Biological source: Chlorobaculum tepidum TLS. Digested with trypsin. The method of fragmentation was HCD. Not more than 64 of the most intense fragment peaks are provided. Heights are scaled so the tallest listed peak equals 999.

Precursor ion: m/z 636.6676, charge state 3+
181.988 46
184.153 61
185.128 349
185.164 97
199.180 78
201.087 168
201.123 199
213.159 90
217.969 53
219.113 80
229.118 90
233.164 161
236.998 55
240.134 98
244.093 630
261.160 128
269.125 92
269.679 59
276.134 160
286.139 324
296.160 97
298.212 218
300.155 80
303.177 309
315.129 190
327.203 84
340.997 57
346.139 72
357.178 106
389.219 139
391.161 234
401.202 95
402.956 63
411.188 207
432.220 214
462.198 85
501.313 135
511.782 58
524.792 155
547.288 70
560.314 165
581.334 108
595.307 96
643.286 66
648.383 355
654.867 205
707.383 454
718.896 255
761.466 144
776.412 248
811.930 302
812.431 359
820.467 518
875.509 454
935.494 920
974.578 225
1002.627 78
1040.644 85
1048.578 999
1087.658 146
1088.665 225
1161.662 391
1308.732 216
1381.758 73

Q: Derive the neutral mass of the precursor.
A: The expression (m/z − 1.00728) × 3 evaluates to 1906.981 Da.

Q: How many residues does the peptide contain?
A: Peptide length = 17 residues.

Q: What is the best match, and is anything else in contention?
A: GDIADGAFLLDLFKEQR - 0.99

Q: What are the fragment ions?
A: 201.123 [internal DI-CO], 219.113 [internal AF], 229.118 [internal DI], 233.164 [internal FL-CO], 244.093 [internal ADG], 261.160 [internal FL], 276.134 [internal GAF], 286.139 [b3], 300.155 [internal DIA], 303.177 [y2], 315.129 [internal ADGA], 357.178 [b4], 389.219 [internal GAFL], 391.161 [internal DGAF], 432.220 [y3], 524.792 [y8++], 560.314 [y4], 581.334 [y9++], 654.867 [y10++], 707.383 [y5], 718.896 [y12++], 776.412 [y13++], 811.930 [y14++], 812.431 [y14++ iso1], 820.467 [y6], 935.494 [y7], 1048.578 [y8], 1161.662 [y9], 1308.732 [y10]
Apparently also in the isolation window: AILVNIFGGIVR, charge 2, m/z 636.39; its peaks: 185.128 [b2], 298.212 [b3], 501.313 [y5], 648.383 [y6], 761.466 [y7], 875.509 [y8], 974.578 [y9], 1087.658 [y10]